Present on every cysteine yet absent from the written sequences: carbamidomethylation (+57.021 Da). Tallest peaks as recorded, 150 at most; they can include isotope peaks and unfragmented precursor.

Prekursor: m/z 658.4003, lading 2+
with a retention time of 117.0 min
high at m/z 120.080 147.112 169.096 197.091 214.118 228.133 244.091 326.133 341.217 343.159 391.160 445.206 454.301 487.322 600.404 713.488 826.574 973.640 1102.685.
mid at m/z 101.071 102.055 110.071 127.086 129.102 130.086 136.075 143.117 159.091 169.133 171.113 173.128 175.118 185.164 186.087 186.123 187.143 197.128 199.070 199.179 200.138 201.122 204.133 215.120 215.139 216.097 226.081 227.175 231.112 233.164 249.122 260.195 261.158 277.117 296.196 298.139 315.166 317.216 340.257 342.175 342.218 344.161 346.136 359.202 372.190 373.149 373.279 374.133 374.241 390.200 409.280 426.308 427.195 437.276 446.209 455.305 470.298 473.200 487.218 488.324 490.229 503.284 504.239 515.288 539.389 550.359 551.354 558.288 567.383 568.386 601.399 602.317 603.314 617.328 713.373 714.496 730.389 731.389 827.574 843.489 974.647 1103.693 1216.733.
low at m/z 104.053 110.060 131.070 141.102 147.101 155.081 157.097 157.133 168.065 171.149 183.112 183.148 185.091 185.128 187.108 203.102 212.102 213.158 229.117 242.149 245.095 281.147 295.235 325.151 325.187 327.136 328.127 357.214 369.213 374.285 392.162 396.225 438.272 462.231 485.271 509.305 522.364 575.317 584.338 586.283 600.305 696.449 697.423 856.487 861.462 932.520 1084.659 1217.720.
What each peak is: 147.11 (y1+), 260.20 (y2+), 373.28 (y3+), 487.32 (y4+), 600.40 (y5+), 713.49 (y6+), 826.57 (y7+), 973.64 (y8+), 1102.69 (y9+), 1216.73 (y10+), 214.12 (b2+), 343.16 (b3+), 490.23 (b4+), 129.10 (y1-H2O+), 130.09 (y1-NH3+), 470.30 (y4-NH3+), 197.09 (b2-NH3+), 325.15 (b3-H2O+), 326.13 (b3-NH3+), 473.20 (b4-NH3+), 586.28 (b5-NH3+), 186.12 (a2+), 315.17 (a3+), 462.23 (a4+), 199.18 (internal-IL-CO), 200.14 (internal-LN-CO), 216.10 (internal-NE-CO), 226.08 (internal-NE-H2O), 227.18 (internal-IL), 228.13 (internal-LN), 233.16 (internal-FI-CO), 244.09 (internal-NE), 249.12 (internal-EF-CO), 261.16 (internal-FI), 277.12 (internal-EF), 340.26 (internal-ILL), 341.22 (internal-LLN), 372.19 (internal-EFI-H2O), 373.15 (internal-NEF-H2O), 374.24 (internal-FIL), 390.20 (internal-EFI), 391.16 (internal-NEF), 454.30 (internal-ILLN), 503.28 (internal-EFIL), 504.24 (internal-NEFI), 102.06 (imm E), 120.08 (imm F), 215.12 (b2+ M+1), 245.10 (internal-NE M+1), 327.14 (b3-NH3+ M+1), 342.22 (internal-LLN M+1), 344.16 (b3+ M+1), 374.29 (y3+ M+1), 392.16 (internal-NEF M+1), 455.31 (internal-ILLN M+1), 488.32 (y4+ M+1), 714.50 (y6+ M+1), 827.57 (y7+ M+1), 974.65 (y8+ M+1), 1103.69 (y9+ M+1)
Match: VNEFILLNLLK
Posterior probability: 0.99
Molecular formula: C63H106N14O16; Calculated monoisotopic mass: 1314.7911 Da; Intensity explained: 68%; From protein: Ammonium transporter Rh type C (RHCG, Q9UBD6); Observed mass: 1314.786 Da

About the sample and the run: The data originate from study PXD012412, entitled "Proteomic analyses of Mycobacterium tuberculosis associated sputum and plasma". The study's record names Mycobacterium tuberculosis and Homo sapiens. Sample conditions: extract: FASP tryptic digest. The enzyme used for digestion was trypsin. Mass spectrometer Q Exactive, fragmentation HCD.